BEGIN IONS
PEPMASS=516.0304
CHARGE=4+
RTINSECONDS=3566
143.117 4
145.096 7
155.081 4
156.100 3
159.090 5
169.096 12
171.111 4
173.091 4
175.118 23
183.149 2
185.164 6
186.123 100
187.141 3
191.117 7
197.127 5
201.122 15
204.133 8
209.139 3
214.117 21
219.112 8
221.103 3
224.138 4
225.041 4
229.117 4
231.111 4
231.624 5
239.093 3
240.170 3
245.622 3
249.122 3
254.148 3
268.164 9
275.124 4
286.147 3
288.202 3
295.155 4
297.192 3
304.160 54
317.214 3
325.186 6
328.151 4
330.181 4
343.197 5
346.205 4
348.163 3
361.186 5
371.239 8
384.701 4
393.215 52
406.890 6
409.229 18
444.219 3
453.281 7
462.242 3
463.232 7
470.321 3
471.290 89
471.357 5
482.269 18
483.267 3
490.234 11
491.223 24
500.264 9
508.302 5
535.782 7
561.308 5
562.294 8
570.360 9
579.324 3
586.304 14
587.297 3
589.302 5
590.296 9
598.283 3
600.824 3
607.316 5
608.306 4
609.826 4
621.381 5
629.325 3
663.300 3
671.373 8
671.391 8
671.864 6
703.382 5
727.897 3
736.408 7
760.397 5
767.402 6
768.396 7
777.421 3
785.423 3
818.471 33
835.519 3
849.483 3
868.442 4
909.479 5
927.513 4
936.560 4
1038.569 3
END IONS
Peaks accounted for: 304.160 [y2], 393.215 [y6^2], 491.223 [b4-NH3], 175.118 [y1], 482.269 [DPIR internal], 586.304 [y10^2], 490.234 [b4-H2O], 590.296 [b5-NH3], 500.264 [y8^2], 535.782 [y9^2], 768.396 [y6-NH3], 589.302 [b5-H2O], 607.316 [b5], 760.397 [b7-NH3], 343.197 [a3], 224.138 [b2-H2O], 384.701 [y6-NH3^2], 295.155 [b5-H2O^2], 245.622 [b4-H2O^2], 727.897 [y13^2], 785.423 [y6], 579.324 [a5], 286.147 [y2-H2O], 777.421 [b7]
Best match: QLEHVIGLTAVDPIRDER, probability 90%
PTMs: none
Formula: C89H149N27O29
Calculated monoisotopic mass: 2060.1015 Da
Share of listed intensity explained: 32%
Cleavages seen: 8 of 17
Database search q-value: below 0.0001
Source protein: S-transferase (yqjG, A0A0K2GH94)
Species: Nitrospira moscoviensis
Order not shown by the fragments: Q1-V5, I6-G7, V11-D12, P13-D16
Likely co-fragmented peptide: NVFTVPGIGK/2 at m/z 516.30, with 204.133 [y2], 214.117 [b2], 361.186 [b3], 471.290 [y5], 570.360 [y6], 818.471 [y8]

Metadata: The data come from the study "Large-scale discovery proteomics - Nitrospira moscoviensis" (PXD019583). The biological material was derived from Nitrospira moscoviensis. Sample conditions: run type: fraction series; strain: M-1; genome: NZ_CP011801.1; material: cells; medium: NOB mineral salts medium with nitrite; setting: membrane bioreactor, steady state; extract: soluble protein fraction, high pH reversed-phase fractionated; fraction: high pH fraction 8. Protease: trypsin. Which instrument? Q Exactive.